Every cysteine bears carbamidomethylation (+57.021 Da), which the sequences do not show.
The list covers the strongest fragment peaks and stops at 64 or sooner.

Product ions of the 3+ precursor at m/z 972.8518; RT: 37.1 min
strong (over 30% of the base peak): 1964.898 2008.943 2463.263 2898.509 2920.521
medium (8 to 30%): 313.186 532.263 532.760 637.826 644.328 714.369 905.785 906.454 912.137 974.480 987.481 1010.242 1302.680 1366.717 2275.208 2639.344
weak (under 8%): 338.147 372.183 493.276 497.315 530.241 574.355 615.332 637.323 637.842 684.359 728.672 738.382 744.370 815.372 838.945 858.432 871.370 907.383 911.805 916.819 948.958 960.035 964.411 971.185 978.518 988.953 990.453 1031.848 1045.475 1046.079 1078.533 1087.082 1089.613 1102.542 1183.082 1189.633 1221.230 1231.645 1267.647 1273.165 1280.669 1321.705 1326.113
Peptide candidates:
- ALQAAGMTITTIRDVTPIPHN(deam)GCRPPK	85%
Mods: deamidation on N21
Chemical formula: C125H210N38O38S2
Intensity explained: 20%
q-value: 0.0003
Stretches of unproven order: A1-L2, G6-T8, I9-T16, P17-I18, P19-N21, G22-C23, R24-K27
Marked peaks:
497.315  y4
714.369  y6
532.263  y9²⁺
637.323  y11²⁺
1087.082  y19²⁺
1231.645  y22²⁺
1302.680  y24²⁺
1366.717  y25²⁺
313.186  b3
744.370  b8
532.760  y9²⁺ 13C

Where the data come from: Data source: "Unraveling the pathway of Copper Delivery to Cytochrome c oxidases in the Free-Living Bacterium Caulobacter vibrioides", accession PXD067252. Taxonomy: Caulobacter vibrioides NA1000. Experimental condition: strain: NA1000; material: whole cells. Protease for the digest: trypsin. Acquired on timsTOF Pro.